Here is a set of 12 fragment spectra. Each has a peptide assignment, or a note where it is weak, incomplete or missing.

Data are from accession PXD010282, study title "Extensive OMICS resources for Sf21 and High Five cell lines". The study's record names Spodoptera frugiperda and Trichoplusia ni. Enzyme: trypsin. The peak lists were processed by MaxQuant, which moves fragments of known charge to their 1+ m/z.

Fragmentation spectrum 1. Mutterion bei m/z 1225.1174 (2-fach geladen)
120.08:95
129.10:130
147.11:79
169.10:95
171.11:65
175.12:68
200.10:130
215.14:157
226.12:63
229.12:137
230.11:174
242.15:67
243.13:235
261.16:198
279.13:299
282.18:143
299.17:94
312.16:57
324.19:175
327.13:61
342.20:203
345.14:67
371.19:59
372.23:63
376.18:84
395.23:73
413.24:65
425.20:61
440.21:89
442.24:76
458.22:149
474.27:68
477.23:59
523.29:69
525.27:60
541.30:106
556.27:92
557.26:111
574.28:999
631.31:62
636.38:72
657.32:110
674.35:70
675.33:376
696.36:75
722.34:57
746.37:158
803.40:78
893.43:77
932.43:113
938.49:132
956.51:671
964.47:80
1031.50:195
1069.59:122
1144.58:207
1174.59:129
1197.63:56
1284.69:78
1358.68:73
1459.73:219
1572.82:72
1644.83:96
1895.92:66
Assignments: 147.11 -> y1 +K, 261.16 -> y2 +N, 376.18 -> y3 +D, 477.23 -> y4 +T, 574.28 -> y5 +P, 675.33 -> y6 +T, 746.37 -> y7 +A, 956.51 -> y9 +PL, 1069.59 -> y10 +L, 1284.69 -> y12 +SQ, 243.13 -> b2 +EL, 342.20 -> b3 +V, 413.24 -> b4 +A, 541.30 -> b5 +Q, 129.10 -> y1-H2O, 556.27 -> y5-H2O, 557.26 -> y5-NH3, 657.32 -> y6-H2O, 938.49 -> y9-H2O, 324.19 -> b3-H2O, 395.23 -> b4-H2O, 523.29 -> b5-H2O, 636.38 -> b6-H2O, 215.14 -> a2, 171.11 -> int VA, 200.10 -> int AQ, 242.15 -> int QL, 282.18 -> int PLA, 299.17 -> int VAQ, 371.19 -> int QLE
Candidate peptides: {"ELVAQLEAM[+15.9949]YSQLPLATPTDNK isolated at M+1": 0.99}
Monoisotopic mass: 2447.2254 Da

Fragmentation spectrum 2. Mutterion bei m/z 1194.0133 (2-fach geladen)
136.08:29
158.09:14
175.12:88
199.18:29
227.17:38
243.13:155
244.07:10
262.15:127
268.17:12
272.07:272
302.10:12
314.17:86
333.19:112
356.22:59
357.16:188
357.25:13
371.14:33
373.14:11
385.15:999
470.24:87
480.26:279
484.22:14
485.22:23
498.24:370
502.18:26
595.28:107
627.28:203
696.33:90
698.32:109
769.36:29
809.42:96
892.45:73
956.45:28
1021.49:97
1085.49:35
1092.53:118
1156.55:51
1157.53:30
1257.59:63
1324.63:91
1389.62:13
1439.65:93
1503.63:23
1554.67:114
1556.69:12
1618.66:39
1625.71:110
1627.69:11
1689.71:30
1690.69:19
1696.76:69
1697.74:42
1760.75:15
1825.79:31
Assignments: 175.12 -> y1 +R, 262.15 -> y2 +S, 333.19 -> y3 +A, 480.26 -> y4 +F, 595.28 -> y5 +D, 696.33 -> y6 +T, 809.42 -> y7 +L, 956.45 -> y8 +M[+15.9949], 1085.49 -> y9 +E, 1257.59 -> y11 +TA, 1503.63 -> y13 +DM, 1618.66 -> y14 +D, 1689.71 -> y15 +A, 1760.75 -> y16 +A, 272.07 -> b2 +C[+57.0215]Q[-17.0265], 385.15 -> b3 +L, 498.24 -> b4 +L, 627.28 -> b5 +E, 698.32 -> b6 +A, 769.36 -> b7 +A, 158.09 -> y1-NH3, 892.45 -> y8-CH4SO, 1021.49 -> y9-CH4SO, 1092.53 -> y10-CH4SO, 1439.65 -> y13-CH4SO, 1554.67 -> y14-CH4SO, 1625.71 -> y15-CH4SO, 1825.79 -> y17-CH4SO, 1627.69 -> b15-CH4SO, 244.07 -> a2, 357.16 -> a3, 470.24 -> a4, 199.18 -> int LL-CO, 227.17 -> int LL, 243.13 -> int LE, 302.10 -> int ADD, 314.17 -> int LEA, 356.22 -> int LLE, 373.14 -> int AADD
Candidate peptides: {"C[+57.0215]Q[-17.0265]LLEAADDMTAEM[+15.9949]LTDFASR": 0.75}

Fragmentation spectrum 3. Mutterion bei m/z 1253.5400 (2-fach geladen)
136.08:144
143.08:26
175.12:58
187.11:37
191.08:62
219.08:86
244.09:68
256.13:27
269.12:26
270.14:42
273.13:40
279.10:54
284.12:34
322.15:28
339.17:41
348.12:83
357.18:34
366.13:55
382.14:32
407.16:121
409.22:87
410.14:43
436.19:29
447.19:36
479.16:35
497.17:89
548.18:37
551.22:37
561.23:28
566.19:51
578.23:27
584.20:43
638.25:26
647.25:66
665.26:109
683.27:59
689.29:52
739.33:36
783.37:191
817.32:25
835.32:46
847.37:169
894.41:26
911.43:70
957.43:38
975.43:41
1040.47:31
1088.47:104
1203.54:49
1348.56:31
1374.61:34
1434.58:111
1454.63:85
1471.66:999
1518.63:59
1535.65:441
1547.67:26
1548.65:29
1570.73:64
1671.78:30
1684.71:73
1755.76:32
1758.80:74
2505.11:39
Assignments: 175.12 -> y1 +R, 322.15 -> y2 +M[+15.9949], 847.37 -> y7, 975.43 -> y8 +Q, 1535.65 -> y13, 219.08 -> b2 +SM, 382.14 -> b3 +Y, 497.17 -> b4 +D, 584.20 -> b5 +S, 683.27 -> b6 +V, 1755.76 -> b16, 783.37 -> y7-CH4SO, 911.43 -> y8-CH4SO, 957.43 -> y8-H2O, 1040.47 -> y9-CH4SO, 1203.54 -> y10-CH4SO, 1374.61 -> y12-CH4SO, 1471.66 -> y13-CH4SO, 1518.63 -> y13-NH3, 1570.73 -> y14-CH4SO, 1671.78 -> y15-CH4SO, 1758.80 -> y16-CH4SO, 479.16 -> b4-H2O, 566.19 -> b5-H2O, 665.26 -> b6-H2O, 191.08 -> a2, 269.12 -> int PGN, 348.12 -> int YDS-H2O, 366.13 -> int YDS, 407.16 -> int NYE, 410.14 -> int MYD, 561.23 -> int PGNYE, 689.29 -> int PGNYEQ, 136.08 -> imm(Y)
Candidate peptides: {"SMYDSVSTVPGNYEQPANNEM[+15.9949]R isolated at M+1": 0.99}
Monoisotopic mass: 2504.0584 Da

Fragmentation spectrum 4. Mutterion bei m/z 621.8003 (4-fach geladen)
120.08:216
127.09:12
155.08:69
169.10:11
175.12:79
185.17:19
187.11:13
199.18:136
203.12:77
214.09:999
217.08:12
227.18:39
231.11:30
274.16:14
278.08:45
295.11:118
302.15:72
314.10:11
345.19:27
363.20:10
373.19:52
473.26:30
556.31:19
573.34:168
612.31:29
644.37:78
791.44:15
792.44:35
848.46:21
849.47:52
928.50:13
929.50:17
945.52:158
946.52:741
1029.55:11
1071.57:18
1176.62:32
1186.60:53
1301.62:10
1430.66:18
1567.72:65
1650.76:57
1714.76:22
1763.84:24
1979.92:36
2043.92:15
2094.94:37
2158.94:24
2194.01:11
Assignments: 175.12 -> y1 +R, 612.31 -> y5, 1071.57 -> y8 +RLW[+3.9949], 1186.60 -> y9 +D, 1301.62 -> y10 +D, 1430.66 -> y11 +E, 1567.72 -> y12 +H, 1714.76 -> y13 +M[+15.9949], 2043.92 -> y16 +SEI, 2158.94 -> y17 +D, 227.18 -> b2 +II, 1650.76 -> y13-CH4SO, 1763.84 -> y14-CH4SO, 1979.92 -> y16-CH4SO, 2094.94 -> y17-CH4SO, 2194.01 -> y18-CH4SO, 199.18 -> a2
Candidate peptides: {"IIVDSEIM[+15.9949]HEDDRLW[+3.9949]PQPDR": 0.35}

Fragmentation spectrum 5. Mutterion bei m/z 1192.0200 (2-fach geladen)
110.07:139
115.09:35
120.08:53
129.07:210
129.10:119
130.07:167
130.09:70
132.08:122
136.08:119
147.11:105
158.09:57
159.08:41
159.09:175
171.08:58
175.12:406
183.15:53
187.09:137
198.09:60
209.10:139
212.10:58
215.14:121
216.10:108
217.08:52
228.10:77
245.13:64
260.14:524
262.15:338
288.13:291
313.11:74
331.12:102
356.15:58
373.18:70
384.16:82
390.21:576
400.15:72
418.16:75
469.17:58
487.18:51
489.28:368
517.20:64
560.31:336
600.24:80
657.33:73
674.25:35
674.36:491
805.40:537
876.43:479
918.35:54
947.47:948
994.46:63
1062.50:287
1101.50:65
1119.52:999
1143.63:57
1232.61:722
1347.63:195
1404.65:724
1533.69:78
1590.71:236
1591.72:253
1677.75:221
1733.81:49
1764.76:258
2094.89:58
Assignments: 175.12 -> y1 +R, 262.15 -> y2 +S, 390.21 -> y3 +Q, 489.28 -> y4 +V, 560.31 -> y5 +A, 674.36 -> y6 +N, 805.40 -> y7 +M, 876.43 -> y8 +A, 947.47 -> y9 +A, 1062.50 -> y10 +D, 1119.52 -> y11 +G, 1232.61 -> y12 +L, 1347.63 -> y13 +D, 1404.65 -> y14 +G, 1533.69 -> y15 +E, 1590.71 -> y16 +G, 1677.75 -> y17 +S, 1764.76 -> y18 +S, 2094.89 -> y22, 288.13 -> b2 +TW, 158.09 -> y1-NH3, 245.13 -> y2-NH3, 373.18 -> y3-NH3, 657.33 -> y6-NH3, 1101.50 -> y11-H2O, 384.16 -> b4-H2O, 600.24 -> b6-H2O, 260.14 -> a2, 159.08 -> int GT, 198.09 -> int QS-H2O, 216.10 -> int QS, 217.08 -> int TD, 331.12 -> int GGTD, 159.09 -> imm(W), 1591.72 -> y16+i
Candidate peptides: {"TWGGTDSSGEGDLGDAAMNAVQSR isolated at M+1": 0.99}
Monoisotopic mass: 2381.0190 Da

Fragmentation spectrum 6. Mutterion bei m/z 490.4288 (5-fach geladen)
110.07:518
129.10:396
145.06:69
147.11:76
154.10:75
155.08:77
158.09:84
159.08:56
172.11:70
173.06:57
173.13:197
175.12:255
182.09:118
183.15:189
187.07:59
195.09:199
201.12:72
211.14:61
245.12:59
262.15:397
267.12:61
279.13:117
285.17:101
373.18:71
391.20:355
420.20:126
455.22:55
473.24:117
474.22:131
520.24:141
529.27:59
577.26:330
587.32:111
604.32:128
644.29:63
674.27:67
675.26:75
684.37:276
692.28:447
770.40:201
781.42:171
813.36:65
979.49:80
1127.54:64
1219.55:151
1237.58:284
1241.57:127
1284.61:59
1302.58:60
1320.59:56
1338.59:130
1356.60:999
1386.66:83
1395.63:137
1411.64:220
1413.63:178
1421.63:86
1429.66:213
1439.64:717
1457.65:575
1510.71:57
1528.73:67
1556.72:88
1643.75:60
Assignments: 175.12 -> y1 +R, 262.15 -> y2 +S, 520.24 -> y4 +EE, 577.26 -> y5 +G, 692.28 -> y6 +N[+0.9840], 195.09 -> b2 +HG, 420.20 -> b4 +PQ, 279.13 -> b5²⁺ +H, 644.29 -> b6 +S, 1127.54 -> b10, 1241.57 -> b11 +N, 1356.60 -> b12 +D, 1457.65 -> b13 +T, 1556.72 -> b14 +V, 1643.75 -> b15 +S, 158.09 -> y1-NH3, 245.12 -> y2-NH3, 373.18 -> y3-H2O, 674.27 -> y6-H2O, 675.26 -> y6-NH3, 1338.59 -> b12-H2O, 1439.64 -> b13-H2O, 1429.66 -> a13, 1528.73 -> a14, 145.06 -> int N[+0.9840]G-CO, 155.08 -> int GP, 159.08 -> int GE-CO, 173.06 -> int N[+0.9840]G, 173.13 -> int TV-CO, 187.07 -> int GE, 201.12 -> int TV, 110.07 -> imm(H)
Candidate peptides: {"HGPQHSTRPENDTVSLN[+0.9840]GEESR": 0.90}
Monoisotopic mass: 2447.1062 Da
Precursor error: +0.6 ppm

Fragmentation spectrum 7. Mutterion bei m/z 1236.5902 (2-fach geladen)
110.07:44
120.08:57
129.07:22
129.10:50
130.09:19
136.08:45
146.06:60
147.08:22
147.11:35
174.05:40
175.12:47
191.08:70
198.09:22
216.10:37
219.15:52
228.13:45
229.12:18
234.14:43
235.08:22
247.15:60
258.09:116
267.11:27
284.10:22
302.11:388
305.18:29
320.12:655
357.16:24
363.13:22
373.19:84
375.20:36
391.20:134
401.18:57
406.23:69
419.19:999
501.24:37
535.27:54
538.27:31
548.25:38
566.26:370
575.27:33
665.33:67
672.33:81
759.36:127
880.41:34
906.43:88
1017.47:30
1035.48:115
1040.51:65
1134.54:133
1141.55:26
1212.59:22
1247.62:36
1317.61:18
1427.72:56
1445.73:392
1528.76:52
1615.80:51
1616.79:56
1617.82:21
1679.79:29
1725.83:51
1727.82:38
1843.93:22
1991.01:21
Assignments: 147.11 -> y1 +K, 234.14 -> y2 +S, 305.18 -> y3 +A, 406.23 -> y4 +T, 535.27 -> y5 +E, 672.33 -> y6 +H, 759.36 -> y7 +S, 906.43 -> y8 +F, 1035.48 -> y9 +E, 1134.54 -> y10 +V, 1247.62 -> y11 +I, 1445.73 -> y13 +PT, 1679.79 -> y15 +SM[+15.9949], 320.12 -> b2 +TW[+31.9898], 419.19 -> b3 +V, 566.26 -> b4 +F, 665.33 -> b5 +V, 880.41 -> b7 +QS, 129.10 -> y1-H2O, 130.09 -> y1-NH3, 1017.47 -> y9-H2O, 1427.72 -> y13-H2O, 1528.76 -> y14-CH4SO, 1615.80 -> y15-CH4SO, 302.11 -> b2-H2O, 401.18 -> b3-H2O, 548.25 -> b4-H2O, 391.20 -> a3, 538.27 -> a4, 198.09 -> int QS-H2O, 216.10 -> int QS, 219.15 -> int VF-CO, 228.13 -> int VQ, 229.12 -> int VE, 235.08 -> int SM[+15.9949], 247.15 -> int VF, 267.11 -> int HE, 363.13 -> int QSM[+15.9949], 375.20 -> int FVQ, 110.07 -> imm(H), 120.08 -> imm(F)
Candidate peptides: {"TW[+31.9898]VFVQSM[+15.9949]PTIVEFSHETASK": 0.90}
Monoisotopic mass: 2471.1679 Da
Precursor error: -0.8 ppm

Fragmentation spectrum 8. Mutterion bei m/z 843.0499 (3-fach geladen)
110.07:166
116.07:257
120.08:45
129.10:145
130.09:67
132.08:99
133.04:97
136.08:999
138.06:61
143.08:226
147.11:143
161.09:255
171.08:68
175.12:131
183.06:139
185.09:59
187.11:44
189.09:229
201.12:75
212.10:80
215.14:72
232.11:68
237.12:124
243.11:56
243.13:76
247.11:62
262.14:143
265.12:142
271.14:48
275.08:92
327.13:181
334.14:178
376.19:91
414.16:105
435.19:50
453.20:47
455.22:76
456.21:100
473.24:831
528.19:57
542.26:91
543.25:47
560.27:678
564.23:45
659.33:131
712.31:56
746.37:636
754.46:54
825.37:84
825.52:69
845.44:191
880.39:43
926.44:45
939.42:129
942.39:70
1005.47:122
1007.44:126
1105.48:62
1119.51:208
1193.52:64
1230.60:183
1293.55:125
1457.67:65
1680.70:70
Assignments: 147.11 -> y1 +K, 262.14 -> y2 +D, 473.24 -> y4 +PN, 237.12 -> y4²⁺, 560.27 -> y5 +S, 659.33 -> y6 +V, 746.37 -> y7 +S, 845.44 -> y8 +V, 1005.47 -> y9 +C[+57.0215], 1119.51 -> y10 +N, 880.39 -> y15²⁺, 189.09 -> b2 +ST, 453.20 -> b4 +YT, 1293.55 -> b11, 1680.70 -> b14 +INC[+57.0215], 129.10 -> y1-H2O, 130.09 -> y1-NH3, 455.22 -> y4-H2O, 456.21 -> y4-NH3, 542.26 -> y5-H2O, 171.08 -> b2-H2O, 334.14 -> b3-H2O, 435.19 -> b4-H2O, 564.23 -> b5-H2O, 161.09 -> a2, 185.09 -> int SP, 187.11 -> int VS, 212.10 -> int PN, 215.14 -> int EL-CO, 243.13 -> int EL, 247.11 -> int TY-H2O, 265.12 -> int TY, 275.08 -> int NC[+57.0215], 327.13 -> int PND, 414.16 -> int SPND, 528.19 -> int HQM[+15.9949]D, 110.07 -> imm(H), 133.04 -> imm(C(cam)), 136.08 -> imm(Y)
Candidate peptides: {"STYTELAHQM[+15.9949]DINC[+57.0215]VSVSPNDK isolated at M+2": 0.98}
Monoisotopic mass: 2524.1210 Da

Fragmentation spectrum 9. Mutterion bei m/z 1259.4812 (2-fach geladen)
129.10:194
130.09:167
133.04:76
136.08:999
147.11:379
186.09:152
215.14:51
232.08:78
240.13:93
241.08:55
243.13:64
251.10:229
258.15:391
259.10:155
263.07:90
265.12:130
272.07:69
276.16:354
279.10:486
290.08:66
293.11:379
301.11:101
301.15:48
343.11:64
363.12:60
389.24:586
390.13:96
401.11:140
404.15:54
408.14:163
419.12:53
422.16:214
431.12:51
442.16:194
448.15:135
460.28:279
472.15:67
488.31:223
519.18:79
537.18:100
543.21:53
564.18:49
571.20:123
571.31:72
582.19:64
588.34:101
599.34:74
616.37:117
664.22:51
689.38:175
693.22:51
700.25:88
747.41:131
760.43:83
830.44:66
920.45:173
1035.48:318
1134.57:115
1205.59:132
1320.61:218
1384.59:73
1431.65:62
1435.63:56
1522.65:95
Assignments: 147.11 -> y1 +K, 276.16 -> y2 +E, 389.24 -> y3 +L, 488.31 -> y4 +V, 616.37 -> y5 +Q, 747.41 -> y6 +M, 1384.59 -> y11, 279.10 -> b2 +YD, 442.16 -> b3 +Y, 571.20 -> b4 +E, 700.25 -> b5 +E, 129.10 -> y1-H2O, 130.09 -> y1-NH3, 258.15 -> y2-H2O, 599.34 -> y5-NH3, 830.44 -> y7-CH4SO, 1435.63 -> y12-CH4SO, 1522.65 -> y13-CH4SO, 251.10 -> a2, 543.21 -> a4, 215.14 -> int LE-CO, 232.08 -> int C[+57.0215]A, 243.13 -> int LE, 265.12 -> int YE-CO, 272.07 -> int EC[+57.0215]-H2O, 290.08 -> int EC[+57.0215], 293.11 -> int YE, 390.13 -> int DYE-H2O, 401.11 -> int EEC[+57.0215]-H2O, 404.15 -> int YEE-H2O, 408.14 -> int DYE, 419.12 -> int EEC[+57.0215], 422.16 -> int YEE, 448.15 -> int EC[+57.0215]AS, 537.18 -> int DYEE, 133.04 -> imm(C(cam)), 136.08 -> imm(Y)
Candidate peptides: {"YDYEEC[+57.0215]ASDSC[+57.0215]NEM[+15.9949]MQVLEK isolated at M+1": 0.98}
Monoisotopic mass: 2515.9488 Da

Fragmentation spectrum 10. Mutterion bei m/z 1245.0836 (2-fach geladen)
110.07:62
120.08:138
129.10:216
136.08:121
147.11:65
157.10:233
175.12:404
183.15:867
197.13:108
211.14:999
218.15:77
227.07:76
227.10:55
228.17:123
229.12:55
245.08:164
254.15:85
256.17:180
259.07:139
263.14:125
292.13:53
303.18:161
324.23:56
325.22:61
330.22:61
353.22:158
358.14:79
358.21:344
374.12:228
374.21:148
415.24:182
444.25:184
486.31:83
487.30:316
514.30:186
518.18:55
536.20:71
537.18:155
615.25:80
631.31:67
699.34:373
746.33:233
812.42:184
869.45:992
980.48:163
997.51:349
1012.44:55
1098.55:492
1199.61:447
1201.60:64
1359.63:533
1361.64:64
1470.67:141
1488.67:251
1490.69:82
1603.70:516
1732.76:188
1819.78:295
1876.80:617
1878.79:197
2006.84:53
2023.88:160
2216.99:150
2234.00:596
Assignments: 175.12 -> y1 +R, 303.18 -> y2 +Q, 374.21 -> y3 +A, 487.30 -> y4 +L, 699.34 -> y6 +D[-18.0106]D, 812.42 -> y7 +L, 869.45 -> y8 +G, 997.51 -> y9 +Q, 1098.55 -> y10 +T, 1199.61 -> y11 +T, 1359.63 -> y12 +C[+57.0215], 1488.67 -> y13 +E, 1603.70 -> y14 +D, 1732.76 -> y15 +E, 1819.78 -> y16 +S, 1876.80 -> y17 +G, 2023.88 -> y18 +F, 1012.44 -> y18²⁺, 2234.00 -> y20 +PL, 157.10 -> b2 +GV, 256.17 -> b3 +V, 353.22 -> b4 +P, 980.48 -> y9-NH3, 1470.67 -> y13-H2O, 2006.84 -> y18-NH3, 2216.99 -> y20-NH3, 129.10 -> a2, 228.17 -> a3, 325.22 -> a4, 183.15 -> int PL-CO, 197.13 -> int VP, 211.14 -> int PL, 227.07 -> int ED-H2O, 229.12 -> int DL, 245.08 -> int ED, 292.13 -> int FGS, 358.21 -> int PLF, 374.12 -> int EDE, 415.24 -> int PLFG, 631.31 -> int PLFGSE, 120.08 -> imm(F)
Candidate peptides: {"GVVPLFGSEDEC[+57.0215]TTQGLD[-18.0106]DLAQR": 0.45, "GVVPLFGSEDEC[+57.0215]TTQGLDD[-18.0106]LAQR": 0.45}
Positional isomers that this scan does not fully resolve.

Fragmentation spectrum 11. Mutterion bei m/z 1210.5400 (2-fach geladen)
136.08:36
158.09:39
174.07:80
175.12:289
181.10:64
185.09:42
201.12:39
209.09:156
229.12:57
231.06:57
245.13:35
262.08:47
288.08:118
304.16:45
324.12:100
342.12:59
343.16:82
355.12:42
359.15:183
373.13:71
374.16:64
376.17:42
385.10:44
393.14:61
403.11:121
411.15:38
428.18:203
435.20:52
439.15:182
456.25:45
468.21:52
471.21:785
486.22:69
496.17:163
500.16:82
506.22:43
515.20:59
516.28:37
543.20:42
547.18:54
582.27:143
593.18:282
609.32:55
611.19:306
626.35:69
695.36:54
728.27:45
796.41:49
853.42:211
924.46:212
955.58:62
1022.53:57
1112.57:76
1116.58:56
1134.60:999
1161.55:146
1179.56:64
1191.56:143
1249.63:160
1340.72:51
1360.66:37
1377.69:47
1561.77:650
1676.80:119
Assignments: 175.12 -> y1 +R, 304.16 -> y2 +E, 435.20 -> y3 +M, 582.27 -> y4 +F, 695.36 -> y5 +I, 796.41 -> y6 +T, 853.42 -> y7 +G, 924.46 -> y8 +A, 1134.60 -> y10 +PI, 1249.63 -> y11 +D, 1377.69 -> y12 +Q, 1561.77 -> y14 +PS, 1676.80 -> y15 +D, 158.09 -> y1-NH3, 1360.66 -> y12-NH3, 209.09 -> b2-H2O, 324.12 -> b3-H2O, 439.15 -> b4-H2O, 496.17 -> b5-H2O, 611.19 -> b6-H2O, 185.09 -> int PS, 201.12 -> int DI-CO, 229.12 -> int DI, 231.06 -> int DD, 288.08 -> int DDG, 403.11 -> int DDGD, 428.18 -> int DPSQ, 500.16 -> int PDDGD
Candidate peptides: {"EPDDGDIDPSQDPIAGTIFMER isolated at M+2": 0.99}
Monoisotopic mass: 2417.0693 Da

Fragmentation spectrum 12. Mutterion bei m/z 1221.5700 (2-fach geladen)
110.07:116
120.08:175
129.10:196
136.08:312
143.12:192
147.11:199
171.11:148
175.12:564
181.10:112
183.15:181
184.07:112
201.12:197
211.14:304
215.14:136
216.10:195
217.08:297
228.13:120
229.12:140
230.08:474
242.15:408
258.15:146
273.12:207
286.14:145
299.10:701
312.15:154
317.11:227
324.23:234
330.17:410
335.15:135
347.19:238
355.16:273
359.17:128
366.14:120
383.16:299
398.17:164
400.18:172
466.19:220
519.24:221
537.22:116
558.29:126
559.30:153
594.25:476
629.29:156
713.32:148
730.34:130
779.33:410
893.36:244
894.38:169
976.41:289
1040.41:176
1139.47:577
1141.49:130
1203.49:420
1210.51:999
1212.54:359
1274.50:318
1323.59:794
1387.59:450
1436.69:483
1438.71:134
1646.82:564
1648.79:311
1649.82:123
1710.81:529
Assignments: 175.12 -> y1 +R, 335.15 -> y2 +C[+57.0215], 466.19 -> y3 +M, 537.22 -> y4 +A, 594.25 -> y5 +G, 779.33 -> y7 +GQ, 1040.41 -> y9 +M[+15.9949]N, 1274.50 -> y11 +AY, 1387.59 -> y12 +L, 1710.81 -> y15 +PLL, 217.08 -> b2 +TD, 330.17 -> b3 +L, 629.29 -> b6 +QGN, 730.34 -> b7 +T, 976.41 -> y9-CH4SO, 1139.47 -> y10-CH4SO, 1210.51 -> y11-CH4SO, 1323.59 -> y12-CH4SO, 1646.82 -> y15-CH4SO, 312.15 -> b3-H2O, 273.12 -> int GNT, 324.23 -> int PLL, 136.08 -> imm(Y)
Candidate peptides: {"TDLQGNTPLLLAYM[+15.9949]NGQGAMC[+57.0215]R isolated at M+2": 0.80, "TDLQGN[+0.9840]TPLLLAYM[+15.9949]NGQGAMC[+57.0215]R isolated at M+1": 0.05}
The extra dalton could be deamidation or an isotope peak.